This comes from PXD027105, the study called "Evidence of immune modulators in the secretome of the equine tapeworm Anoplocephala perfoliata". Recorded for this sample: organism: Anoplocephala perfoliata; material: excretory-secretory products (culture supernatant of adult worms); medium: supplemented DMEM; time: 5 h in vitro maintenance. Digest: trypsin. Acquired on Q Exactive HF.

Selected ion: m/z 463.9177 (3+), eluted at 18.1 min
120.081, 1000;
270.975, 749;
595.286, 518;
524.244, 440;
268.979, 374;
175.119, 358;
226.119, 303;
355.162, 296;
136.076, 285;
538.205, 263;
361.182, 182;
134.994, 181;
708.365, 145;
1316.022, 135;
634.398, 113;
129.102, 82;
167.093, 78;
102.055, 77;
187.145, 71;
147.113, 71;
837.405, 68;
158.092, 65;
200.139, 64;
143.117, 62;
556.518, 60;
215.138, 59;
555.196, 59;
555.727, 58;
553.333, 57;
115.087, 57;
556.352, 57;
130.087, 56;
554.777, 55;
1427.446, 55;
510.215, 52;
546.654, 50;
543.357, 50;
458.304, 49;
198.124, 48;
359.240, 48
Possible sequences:
- LTIPQELAYGER (almost certain, 99%)
Chemical formula: C62H100N16O20
Precursor mass error: +0.9 ppm
Matched intensity: 38%
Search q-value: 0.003
Observed mass: 1388.731 Da
Order not shown by the fragments: L1-T2, I3-Q5, G10-E11
Identified fragments: y1 +R (175.119) | y3 +GE (361.182) | y4 +Y (524.244) | y5 +A (595.286) | y6 +L (708.365) | y7 +E (837.405) | b2 +LT (215.138) | b5 +IPQ (553.333) | y1-17 (158.092) | a2 (187.145) | int. PQE (355.162) | E immonium (102.055) | Y immonium (136.076)